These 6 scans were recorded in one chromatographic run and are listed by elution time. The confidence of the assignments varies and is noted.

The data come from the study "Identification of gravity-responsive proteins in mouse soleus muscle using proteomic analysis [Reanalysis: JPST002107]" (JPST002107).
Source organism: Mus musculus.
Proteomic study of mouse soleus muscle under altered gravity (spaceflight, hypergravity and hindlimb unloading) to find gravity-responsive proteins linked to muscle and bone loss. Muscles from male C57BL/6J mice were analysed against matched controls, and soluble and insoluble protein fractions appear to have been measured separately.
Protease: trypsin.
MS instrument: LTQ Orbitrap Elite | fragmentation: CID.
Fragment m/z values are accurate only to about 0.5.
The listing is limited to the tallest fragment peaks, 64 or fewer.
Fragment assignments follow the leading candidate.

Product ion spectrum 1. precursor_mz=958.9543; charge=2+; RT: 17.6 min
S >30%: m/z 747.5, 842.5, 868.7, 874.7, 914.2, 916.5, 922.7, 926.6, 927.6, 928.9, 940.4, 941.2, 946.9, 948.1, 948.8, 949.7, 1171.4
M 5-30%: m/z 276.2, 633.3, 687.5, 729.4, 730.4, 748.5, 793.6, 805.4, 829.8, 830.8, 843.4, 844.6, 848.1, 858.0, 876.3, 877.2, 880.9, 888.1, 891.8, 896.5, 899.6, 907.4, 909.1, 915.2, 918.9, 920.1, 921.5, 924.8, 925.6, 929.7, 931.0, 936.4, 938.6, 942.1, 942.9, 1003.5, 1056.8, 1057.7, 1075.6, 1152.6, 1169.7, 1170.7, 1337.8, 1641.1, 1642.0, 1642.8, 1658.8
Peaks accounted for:
mz,ion
276.2,y2
729.4,b6-H2O
730.4,b6-NH3
747.5,b6
748.5,b6 iso1
842.5,y8
843.4,y8 iso1
896.5,y9-NH3
949.7,p-H2O²⁺
1003.5,b8
1152.6,y11-NH3
1169.7,y11
1641.1,b15
1642.0,b15 iso1
1642.8,y15-H2O
Candidate: RVEC[Carbamidomethyl]SDQKAPPAGEDTR as its M+1 isotope (prob. 70%)

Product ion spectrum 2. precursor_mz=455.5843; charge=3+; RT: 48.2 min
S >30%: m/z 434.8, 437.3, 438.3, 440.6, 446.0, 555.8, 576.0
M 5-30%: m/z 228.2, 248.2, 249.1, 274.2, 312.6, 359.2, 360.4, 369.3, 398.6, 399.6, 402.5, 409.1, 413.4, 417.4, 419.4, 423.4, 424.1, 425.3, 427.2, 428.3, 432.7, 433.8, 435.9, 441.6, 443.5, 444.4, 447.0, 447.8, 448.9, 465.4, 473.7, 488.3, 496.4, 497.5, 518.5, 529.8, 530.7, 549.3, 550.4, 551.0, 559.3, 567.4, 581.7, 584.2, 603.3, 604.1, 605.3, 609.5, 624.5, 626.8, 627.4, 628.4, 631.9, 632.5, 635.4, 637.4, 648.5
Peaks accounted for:
mz,ion
369.3,y7²⁺
425.3,y3
496.4,y4
497.5,y4 iso1
567.4,y5
624.5,y6
628.4,b5
Candidate: [Carbamidomethyl]-GRLEDLGAALHR (prob. 25%) or GRLE[Carbamidomethyl]DLGAALHR (prob. 25%) or GRLED[Carbamidomethyl]LGAALHR (prob. 15%)
The doubt is over which residue is modified.

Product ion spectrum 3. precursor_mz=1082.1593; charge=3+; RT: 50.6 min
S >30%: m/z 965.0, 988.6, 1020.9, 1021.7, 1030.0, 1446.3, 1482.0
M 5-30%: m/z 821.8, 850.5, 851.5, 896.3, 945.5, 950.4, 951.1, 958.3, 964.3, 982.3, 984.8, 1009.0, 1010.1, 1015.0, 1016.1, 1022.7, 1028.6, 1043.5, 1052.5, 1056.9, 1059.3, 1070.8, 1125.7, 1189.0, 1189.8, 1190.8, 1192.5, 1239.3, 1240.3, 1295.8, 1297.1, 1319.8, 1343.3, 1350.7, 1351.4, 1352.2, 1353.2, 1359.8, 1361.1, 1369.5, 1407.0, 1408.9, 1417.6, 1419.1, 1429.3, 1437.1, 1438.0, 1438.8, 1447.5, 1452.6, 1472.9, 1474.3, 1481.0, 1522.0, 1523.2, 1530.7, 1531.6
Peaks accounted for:
mz,ion
821.8,y12²⁺
850.5,b9-H2O
851.5,b9-NH3
950.4,y15²⁺
964.3,y23³⁺
1020.9,y25³⁺
1059.3,y8-NH3
1189.0,y18²⁺
1295.8,y20²⁺
1359.8,y21²⁺
1481.0,y24²⁺
1530.7,y25²⁺
Candidate: AIVAGDQNVEYK[Carbamidomethyl]GTVWHKDC[Carbamidomethyl]FTC[Carbamidomethyl]SNC[Carbamidomethyl]K (prob. 20%) or AIVAGDQNVE[Carbamidomethyl]YKGTVWHKDC[Carbamidomethyl]FTC[Carbamidomethyl]SNC[Carbamidomethyl]K (prob. 5%)
The doubt is over which residue is modified.

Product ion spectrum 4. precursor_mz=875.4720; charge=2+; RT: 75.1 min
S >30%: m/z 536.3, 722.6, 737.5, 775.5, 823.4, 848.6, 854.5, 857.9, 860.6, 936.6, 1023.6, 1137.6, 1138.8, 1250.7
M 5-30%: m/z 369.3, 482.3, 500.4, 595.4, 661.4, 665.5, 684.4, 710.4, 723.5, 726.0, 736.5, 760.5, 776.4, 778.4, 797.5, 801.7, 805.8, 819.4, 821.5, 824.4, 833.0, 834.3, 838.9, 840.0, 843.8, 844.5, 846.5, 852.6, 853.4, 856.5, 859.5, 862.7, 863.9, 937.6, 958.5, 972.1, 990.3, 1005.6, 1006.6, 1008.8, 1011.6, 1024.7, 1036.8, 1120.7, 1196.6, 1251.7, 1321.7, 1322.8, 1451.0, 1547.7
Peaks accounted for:
mz,ion
482.3,b5-H2O
500.4,b5
536.3,y4
595.4,b6-H2O
661.4,y12²⁺
710.4,b7-NH3
722.6,y6
723.5,y6 iso1
726.0,y13²⁺
775.5,y14²⁺
823.4,y7
824.4,y7 iso1
936.6,y8
937.6,y8 iso1
1011.6,b10-NH3
1023.6,y9
1024.7,y9 iso1
1137.6,y10
1138.8,y10 iso1
1196.6,b12-H2O
1250.7,y11
1251.7,y11 iso1
1321.7,y12
1322.8,y12 iso1
Candidate: LSVEALNSLTGEFK[Carbamidomethyl]GK (prob. 65%) or LSVEALNSLTGEFKGK[Carbamidomethyl] (prob. 5%)
The doubt is over which residue is modified.

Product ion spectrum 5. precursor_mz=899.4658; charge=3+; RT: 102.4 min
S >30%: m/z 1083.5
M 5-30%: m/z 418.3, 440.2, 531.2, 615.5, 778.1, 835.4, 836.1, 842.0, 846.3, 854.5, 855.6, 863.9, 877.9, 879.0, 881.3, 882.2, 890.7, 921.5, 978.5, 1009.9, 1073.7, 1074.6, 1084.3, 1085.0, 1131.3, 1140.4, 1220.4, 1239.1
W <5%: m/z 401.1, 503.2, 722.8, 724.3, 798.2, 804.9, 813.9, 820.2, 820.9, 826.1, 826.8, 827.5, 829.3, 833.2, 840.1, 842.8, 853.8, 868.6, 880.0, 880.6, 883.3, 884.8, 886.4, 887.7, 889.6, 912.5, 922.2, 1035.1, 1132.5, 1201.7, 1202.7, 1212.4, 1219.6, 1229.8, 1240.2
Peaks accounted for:
mz,ion
531.2,b4
854.5,b7
978.5,y17²⁺
1035.1,y18²⁺
1083.5,y19²⁺
1220.4,y21²⁺
Candidate: C[Carbamidomethyl]PC[Carbamidomethyl]LPLLSPSLLDVPC[Carbamidomethyl]RLN[Deamidated]EITK (prob. 50%)

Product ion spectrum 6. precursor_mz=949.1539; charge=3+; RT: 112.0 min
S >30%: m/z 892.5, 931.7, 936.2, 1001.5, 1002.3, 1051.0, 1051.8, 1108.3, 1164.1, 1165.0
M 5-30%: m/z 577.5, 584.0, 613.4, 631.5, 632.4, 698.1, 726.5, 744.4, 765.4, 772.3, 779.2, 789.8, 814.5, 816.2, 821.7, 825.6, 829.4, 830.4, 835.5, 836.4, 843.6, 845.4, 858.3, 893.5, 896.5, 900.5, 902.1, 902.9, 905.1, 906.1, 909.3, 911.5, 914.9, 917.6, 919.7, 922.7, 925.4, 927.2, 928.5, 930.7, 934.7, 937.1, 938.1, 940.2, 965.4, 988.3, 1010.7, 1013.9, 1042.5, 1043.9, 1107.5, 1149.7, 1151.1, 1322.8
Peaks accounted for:
mz,ion
613.4,b6-H2O
726.5,b13²⁺ or b7-H2O
744.4,b7
779.2,y14²⁺
835.5,y15²⁺
843.6,b8
892.5,y16²⁺
936.2,y17²⁺
1001.5,y18²⁺
1051.0,y19²⁺
1107.5,y20²⁺
Candidate: TTSDLLLVMSNLYSLNAGSLTMSEKR as its M+1 isotope (prob. 90%)
Stretches of unproven order: T1-L6, Y13-R26